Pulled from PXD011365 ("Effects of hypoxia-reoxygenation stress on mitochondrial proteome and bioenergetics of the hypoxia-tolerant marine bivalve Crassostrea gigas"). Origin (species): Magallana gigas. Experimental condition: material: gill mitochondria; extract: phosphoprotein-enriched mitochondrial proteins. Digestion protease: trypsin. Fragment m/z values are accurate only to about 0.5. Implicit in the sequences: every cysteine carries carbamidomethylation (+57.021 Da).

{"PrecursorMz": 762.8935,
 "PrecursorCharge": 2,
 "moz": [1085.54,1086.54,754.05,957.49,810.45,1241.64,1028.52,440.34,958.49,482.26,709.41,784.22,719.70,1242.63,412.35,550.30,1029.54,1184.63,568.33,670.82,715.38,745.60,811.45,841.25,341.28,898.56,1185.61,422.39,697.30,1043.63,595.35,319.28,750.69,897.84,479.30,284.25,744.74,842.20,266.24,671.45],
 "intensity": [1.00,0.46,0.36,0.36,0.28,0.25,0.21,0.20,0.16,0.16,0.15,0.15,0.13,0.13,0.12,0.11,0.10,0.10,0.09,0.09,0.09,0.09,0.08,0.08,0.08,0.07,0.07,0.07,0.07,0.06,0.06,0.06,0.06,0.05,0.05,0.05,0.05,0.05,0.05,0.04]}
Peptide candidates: {"SPVGVGAFTNLYSGR": "secure, 99%"}
Mods: none
Mass error: -0.5 ppm
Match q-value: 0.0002
Neutral mass: 1523.772 Da
Order not fixed by the main ion series: S13-R15
Peak labels: 266.24 b3-H2O, 284.25 b3, 319.28 y3, 341.28 b4, 412.35 a5, 422.39 b5-H2O, 440.34 b5, 482.26 y4, 550.30 b7-H2O, 568.33 b7, 595.35 y5, 670.82 y13²⁺, 697.30 b8-H2O, 709.41 y6, 715.38 b8, 719.70 y14²⁺, 754.05 parent-H2O²⁺, 810.45 y7, 811.45 y7+i, 957.49 y8, 958.49 y8+i, 1028.52 y9, 1029.54 y9+i, 1043.63 b11, 1085.54 y10, 1086.54 y10+i, 1184.63 y11, 1185.61 y11+i, 1241.64 y12, 1242.63 y12+i